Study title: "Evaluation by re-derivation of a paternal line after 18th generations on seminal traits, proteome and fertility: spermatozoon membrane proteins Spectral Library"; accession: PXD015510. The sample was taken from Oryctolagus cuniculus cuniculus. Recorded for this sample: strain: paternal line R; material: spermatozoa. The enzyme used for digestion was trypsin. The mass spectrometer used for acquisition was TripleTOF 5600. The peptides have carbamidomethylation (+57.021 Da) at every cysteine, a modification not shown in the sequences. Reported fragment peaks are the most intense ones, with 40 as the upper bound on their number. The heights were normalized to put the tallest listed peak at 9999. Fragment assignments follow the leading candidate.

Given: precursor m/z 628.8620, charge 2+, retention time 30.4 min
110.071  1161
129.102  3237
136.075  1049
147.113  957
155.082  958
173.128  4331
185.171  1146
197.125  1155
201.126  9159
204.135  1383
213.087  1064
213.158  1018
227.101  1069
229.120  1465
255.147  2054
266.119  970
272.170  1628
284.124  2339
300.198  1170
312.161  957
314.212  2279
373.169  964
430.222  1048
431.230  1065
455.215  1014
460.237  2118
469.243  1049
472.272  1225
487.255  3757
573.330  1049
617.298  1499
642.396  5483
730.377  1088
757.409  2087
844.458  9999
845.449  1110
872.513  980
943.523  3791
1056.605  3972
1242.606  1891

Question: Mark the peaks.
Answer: 173.128 (a2); 201.126 (b2); 255.147 (y2-NH3); 272.170 (y2); 314.212 (b3); 472.272 (y9++); 642.396 (y6); 757.409 (y7); 844.458 (y8); 943.523 (y9); 1056.605 (y10)

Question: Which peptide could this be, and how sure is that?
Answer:
1) TVLVSDGIVTPR, 0.99

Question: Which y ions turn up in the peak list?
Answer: y2, y6, y7, y8, y9 and y10.

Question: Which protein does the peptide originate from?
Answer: EGF-like domain-containing protein (G1T0H5), residues 322 to 333.